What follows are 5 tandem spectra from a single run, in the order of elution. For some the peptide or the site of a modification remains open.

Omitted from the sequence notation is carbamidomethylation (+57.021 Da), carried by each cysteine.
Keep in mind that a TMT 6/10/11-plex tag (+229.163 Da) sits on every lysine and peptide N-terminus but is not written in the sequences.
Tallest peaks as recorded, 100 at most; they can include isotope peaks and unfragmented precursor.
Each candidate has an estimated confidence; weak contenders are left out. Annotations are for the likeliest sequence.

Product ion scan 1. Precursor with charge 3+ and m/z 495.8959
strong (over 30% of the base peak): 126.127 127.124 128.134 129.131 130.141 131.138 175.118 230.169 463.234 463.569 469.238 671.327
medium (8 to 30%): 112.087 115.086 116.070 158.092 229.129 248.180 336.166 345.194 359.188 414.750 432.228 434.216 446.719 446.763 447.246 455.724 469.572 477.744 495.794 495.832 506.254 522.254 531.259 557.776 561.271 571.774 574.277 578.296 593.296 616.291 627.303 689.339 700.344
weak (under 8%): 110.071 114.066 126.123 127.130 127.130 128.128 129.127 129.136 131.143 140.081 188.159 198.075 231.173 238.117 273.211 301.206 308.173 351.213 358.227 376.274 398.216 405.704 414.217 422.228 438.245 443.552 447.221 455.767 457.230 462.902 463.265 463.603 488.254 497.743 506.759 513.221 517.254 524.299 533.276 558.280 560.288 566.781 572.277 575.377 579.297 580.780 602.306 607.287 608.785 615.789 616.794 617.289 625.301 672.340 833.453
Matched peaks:
175.118: y1 +R
434.216: y4 +GMA
345.194: b1 +D
432.228: b2 +S
561.271: b3 +E
359.188: b4^2 +R
158.092: y1-NH3
229.129: y2-NH3
517.254: y5-H3PO4
574.277: y6-H3PO4
671.327: y7-H3PO4
336.166: y7-H3PO4^2
522.254: y10-H3PO4^2
414.217: b2-H2O
700.344: b4-NH3
477.744: b7-H3PO4^2
506.254: b8-H3PO4^2
571.774: b9-H3PO4^2
607.287: b10-H3PO4^2
533.276: a3
463.234: prec-H3PO4^3
112.087: immonium R-NH3
230.169: cleaved tag
126.123: reporter ion
126.127: reporter ion
127.124: reporter ion
127.130: reporter ion
127.130: reporter ion
128.128: reporter ion
128.134: reporter ion
129.127: reporter ion
129.131: reporter ion
129.136: reporter ion
130.141: reporter ion
131.138: reporter ion
131.143: reporter ion
231.173: cleaved tag+i
463.569: prec-H3PO4^3+i
506.759: b8-H3PO4^2+i
572.277: b9-H3PO4^2+i
Matches:
1) DSERPGT[Phospho]GMAR | very high
Chemical formula: C53[13C]4H98N18[15N]O23PS
Mass error: +0.9 ppm

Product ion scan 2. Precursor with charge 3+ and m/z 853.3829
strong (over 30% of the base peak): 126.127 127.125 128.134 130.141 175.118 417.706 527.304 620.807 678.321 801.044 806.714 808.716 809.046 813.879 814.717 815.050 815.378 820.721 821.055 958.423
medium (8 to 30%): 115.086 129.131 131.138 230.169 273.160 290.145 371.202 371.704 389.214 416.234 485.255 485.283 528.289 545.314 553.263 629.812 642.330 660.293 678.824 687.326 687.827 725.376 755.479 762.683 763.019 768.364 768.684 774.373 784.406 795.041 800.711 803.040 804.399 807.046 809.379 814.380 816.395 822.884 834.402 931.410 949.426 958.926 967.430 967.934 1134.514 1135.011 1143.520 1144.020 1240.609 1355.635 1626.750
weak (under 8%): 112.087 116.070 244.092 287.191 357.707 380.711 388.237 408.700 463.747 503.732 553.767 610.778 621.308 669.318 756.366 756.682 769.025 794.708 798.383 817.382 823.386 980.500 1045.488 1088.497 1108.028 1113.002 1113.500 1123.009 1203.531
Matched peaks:
175.118: y1 +R
290.145: y2 +D
545.314: y4 +VR
273.160: y4^2
834.402: y7 +SSD
417.706: y7^2
949.426: y8 +D
503.732: y9^2 +G
553.263: y10^2 +V
610.778: y11^2 +D
287.191: b1 +G
416.234: b2 +E
380.711: b5^2 +STR
527.304: y4-H2O
528.289: y4-NH3
642.330: y5-H2O
816.395: y7-H2O
817.382: y7-NH3
408.700: y7-H2O^2
1088.497: y10-NH3
1203.531: y11-NH3
485.255: b3-H2O
463.747: b7-H3PO4^2
1240.609: b11-H3PO4
620.807: b11-H3PO4^2
1355.635: b12-H3PO4
678.321: b12-H3PO4^2
756.366: b14-H3PO4^2
1626.750: b15-H3PO4
813.879: b15-H3PO4^2
958.423: b18-H3PO4^2
1143.520: b21-H3PO4^2
388.237: a2
820.721: prec-H3PO4^3
244.092: AGD internal
371.202: DVR internal
112.087: immonium R-NH3
230.169: cleaved tag
126.127: reporter ion
127.125: reporter ion
128.134: reporter ion
129.131: reporter ion
130.141: reporter ion
131.138: reporter ion
553.767: y10^2+i
621.308: b11-H3PO4^2+i
678.824: b12-H3PO4^2+i
814.380: b15-H3PO4^2+i
821.055: prec-H3PO4^3+i
958.926: b18-H3PO4^2+i
1144.020: b21-H3PO4^2+i
Matches:
1) GESTRPS[Phospho]AAGDDVGDSSDVRDR | low
2) GES[Phospho]TRPSAAGDDVGDSSDVRDR | low
3) GEST[Phospho]RPSAAGDDVGDSSDVRDR | very low

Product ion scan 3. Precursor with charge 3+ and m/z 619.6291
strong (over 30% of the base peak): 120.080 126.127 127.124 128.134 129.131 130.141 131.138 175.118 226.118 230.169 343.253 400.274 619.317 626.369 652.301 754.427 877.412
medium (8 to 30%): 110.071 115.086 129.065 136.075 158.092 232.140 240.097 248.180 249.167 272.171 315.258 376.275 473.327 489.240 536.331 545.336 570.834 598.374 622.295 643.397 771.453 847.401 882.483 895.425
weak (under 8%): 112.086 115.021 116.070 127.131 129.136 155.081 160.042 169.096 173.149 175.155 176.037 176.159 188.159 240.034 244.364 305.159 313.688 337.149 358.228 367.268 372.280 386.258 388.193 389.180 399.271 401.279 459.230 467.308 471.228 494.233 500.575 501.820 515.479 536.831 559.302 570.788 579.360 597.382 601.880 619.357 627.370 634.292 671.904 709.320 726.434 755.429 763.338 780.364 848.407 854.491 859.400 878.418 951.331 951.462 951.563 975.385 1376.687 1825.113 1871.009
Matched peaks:
175.118: y1 +R
232.140: y2 +G
975.385: y8
343.253: b1 +L
400.274: b2 +G
626.369: b4 +PE
754.427: b5 +Q
882.483: b6 +Q
158.092: y1-NH3
388.193: y4-H3PO4
489.240: y5-H3PO4
652.301: y6-H3PO4
780.364: y7-H3PO4
877.412: y8-H3PO4
315.258: a1
372.280: a2
598.374: a4
726.434: a5
854.491: a6
389.180: PQY internal
112.086: immonium R-NH3
136.075: immonium Y
230.169: cleaved tag
126.127: reporter ion
127.124: reporter ion
127.131: reporter ion
128.134: reporter ion
129.131: reporter ion
129.136: reporter ion
130.141: reporter ion
131.138: reporter ion
401.279: b2+i
627.370: b4+i
755.429: b5+i
878.418: y8-H3PO4+i
Matches:
1) LGPEQQPQYTS[Phospho]SGR | low
2) LGPEQQPQYTSS[Phospho]GR | very low
3) LGPEQQPQYT[Phospho]SSGR | very low

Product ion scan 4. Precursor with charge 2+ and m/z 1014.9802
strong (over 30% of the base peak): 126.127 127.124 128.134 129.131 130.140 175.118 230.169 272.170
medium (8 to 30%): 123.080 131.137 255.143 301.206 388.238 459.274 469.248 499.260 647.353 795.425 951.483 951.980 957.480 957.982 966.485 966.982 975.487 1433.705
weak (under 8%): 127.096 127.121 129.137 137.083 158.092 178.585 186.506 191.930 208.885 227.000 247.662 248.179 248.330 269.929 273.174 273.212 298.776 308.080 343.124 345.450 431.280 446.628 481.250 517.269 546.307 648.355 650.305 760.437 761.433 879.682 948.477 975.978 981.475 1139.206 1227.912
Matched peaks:
175.118: y1 +R
272.170: y2 +P
301.206: b1 +A
388.238: b2 +S
459.274: b3 +A
546.307: b4 +S
647.353: b5 +T
760.437: b6 +I
158.092: y1-NH3
255.143: y2-NH3
499.260: y5-H3PO4
273.212: a1
431.280: a3
230.169: cleaved tag
126.127: reporter ion
127.121: reporter ion
127.124: reporter ion
128.134: reporter ion
129.131: reporter ion
129.137: reporter ion
130.140: reporter ion
131.137: reporter ion
273.174: y2+i
648.355: b5+i
761.433: b6+i
Matches:
1) ASASTITGDGGIGDGST[Phospho]PR | moderate
2) ASASTIT[Phospho]GDGGIGDGSTPR | very low
3) ASASTITGDGGIGDGS[Phospho]TPR | very low

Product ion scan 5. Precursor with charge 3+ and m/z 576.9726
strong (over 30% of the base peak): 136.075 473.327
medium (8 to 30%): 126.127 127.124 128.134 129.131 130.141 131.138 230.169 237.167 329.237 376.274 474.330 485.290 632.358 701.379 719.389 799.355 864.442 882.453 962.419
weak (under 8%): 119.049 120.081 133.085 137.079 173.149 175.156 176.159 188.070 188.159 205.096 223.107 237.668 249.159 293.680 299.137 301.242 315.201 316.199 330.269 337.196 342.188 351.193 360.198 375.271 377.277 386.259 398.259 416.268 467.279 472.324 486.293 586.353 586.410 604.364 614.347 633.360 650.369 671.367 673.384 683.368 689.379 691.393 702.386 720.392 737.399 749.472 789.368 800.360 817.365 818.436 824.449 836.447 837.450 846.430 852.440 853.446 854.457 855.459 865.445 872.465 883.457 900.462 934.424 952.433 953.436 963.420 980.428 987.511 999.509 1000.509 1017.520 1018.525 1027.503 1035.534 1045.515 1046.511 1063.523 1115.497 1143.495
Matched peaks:
376.274: y1 +K
473.327: y2 +P
237.167: y2^2
586.410: y3 +I
749.472: y4 +Y
329.237: b1 +V
416.268: b2 +S
817.365: b5 +S[Phospho]FS
980.428: b6 +Y
1143.495: b7 +Y
398.259: b2-H2O
485.290: b3-H3PO4
632.358: b4-H3PO4
719.389: b5-H3PO4
799.355: b5-H2O
882.453: b6-H3PO4
962.419: b6-H2O
1045.515: b7-H3PO4
301.242: a1
789.368: a5
952.433: a6
1115.497: a7
120.081: immonium F
136.075: immonium Y
230.169: cleaved tag
126.127: reporter ion
127.124: reporter ion
128.134: reporter ion
129.131: reporter ion
130.141: reporter ion
131.138: reporter ion
137.079: immonium Y+i
237.668: y2^2+i
377.277: y1+i
474.330: y2+i
486.293: b3-H3PO4+i
633.360: b4-H3PO4+i
720.392: b5-H3PO4+i
800.360: b5-H2O+i
883.457: b6-H3PO4+i
953.436: a6+i
963.420: b6-H2O+i
1046.511: b7-H3PO4+i
Matches:
1) VSS[Phospho]FSYYIPK | high
Chemical formula: C74[13C]8H124N13[15N]2O23P
Mass error: +1.1 ppm

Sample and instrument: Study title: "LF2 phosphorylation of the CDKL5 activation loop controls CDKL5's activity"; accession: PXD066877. The specimen is from Chlamydomonas reinhardtii. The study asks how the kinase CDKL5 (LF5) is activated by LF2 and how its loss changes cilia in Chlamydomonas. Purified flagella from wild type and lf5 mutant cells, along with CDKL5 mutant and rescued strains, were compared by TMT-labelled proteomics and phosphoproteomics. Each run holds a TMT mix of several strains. Experimental condition: method: TMT 6-plex, Q Exactive Plus. The peptides result from digestion with trypsin. Fragmentation was done with HCD.